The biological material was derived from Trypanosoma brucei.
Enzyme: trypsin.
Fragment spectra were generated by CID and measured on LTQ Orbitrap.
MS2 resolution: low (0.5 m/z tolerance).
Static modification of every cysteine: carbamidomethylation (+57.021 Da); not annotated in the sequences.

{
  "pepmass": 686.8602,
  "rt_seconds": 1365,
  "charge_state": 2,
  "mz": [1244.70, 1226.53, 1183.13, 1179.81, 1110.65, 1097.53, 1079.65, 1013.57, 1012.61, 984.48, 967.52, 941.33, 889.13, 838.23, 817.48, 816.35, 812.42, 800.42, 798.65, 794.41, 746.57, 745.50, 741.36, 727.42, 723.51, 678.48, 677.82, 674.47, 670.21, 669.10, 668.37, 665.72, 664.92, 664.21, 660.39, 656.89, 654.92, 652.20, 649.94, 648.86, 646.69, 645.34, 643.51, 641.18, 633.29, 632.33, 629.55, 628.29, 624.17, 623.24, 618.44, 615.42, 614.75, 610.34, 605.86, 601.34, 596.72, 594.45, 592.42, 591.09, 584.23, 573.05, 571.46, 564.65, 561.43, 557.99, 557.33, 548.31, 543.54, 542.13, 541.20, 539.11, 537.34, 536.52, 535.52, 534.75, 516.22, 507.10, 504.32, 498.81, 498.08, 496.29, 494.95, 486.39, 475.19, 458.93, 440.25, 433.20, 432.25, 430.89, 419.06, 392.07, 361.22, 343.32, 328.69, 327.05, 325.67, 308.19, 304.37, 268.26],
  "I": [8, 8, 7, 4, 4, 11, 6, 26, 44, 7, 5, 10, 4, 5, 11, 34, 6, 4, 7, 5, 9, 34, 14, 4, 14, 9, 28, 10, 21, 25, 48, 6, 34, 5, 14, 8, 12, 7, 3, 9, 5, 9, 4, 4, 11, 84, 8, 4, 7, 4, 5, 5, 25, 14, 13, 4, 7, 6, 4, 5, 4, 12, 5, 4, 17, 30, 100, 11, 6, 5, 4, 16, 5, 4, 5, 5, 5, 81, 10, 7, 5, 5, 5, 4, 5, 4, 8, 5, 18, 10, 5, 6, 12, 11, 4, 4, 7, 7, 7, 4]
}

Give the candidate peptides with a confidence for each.
SGDTPVAIAEREK
Est. probability: 98%
Alternatives: none

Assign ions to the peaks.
{"b6": 557.33, "y5": 632.33, "y9++": 507.10, "y9": 1012.61, "y7": 816.35, "y6": 745.50, "p-H2O++": 677.82, "y9 isotope": 1013.57, "y3": 432.25, "y4": 561.43, "b8": 741.36, "b7-H2O": 610.34, "b4": 361.22, "y10-H2O++": 548.31, "b11": 1097.53, "y7 isotope": 817.48, "y5 isotope": 633.29, "y6 isotope": 746.57, "b12": 1226.53, "b5-H2O": 440.25, "b11-H2O": 1079.65, "b9": 812.42, "y3 isotope": 433.20, "b9-H2O": 794.41, "b7": 628.29, "y6-H2O": 727.42}

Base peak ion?
The signal at m/z 557.33 is annotated b6: the first 6 residues (SGDTPV), charge 1+.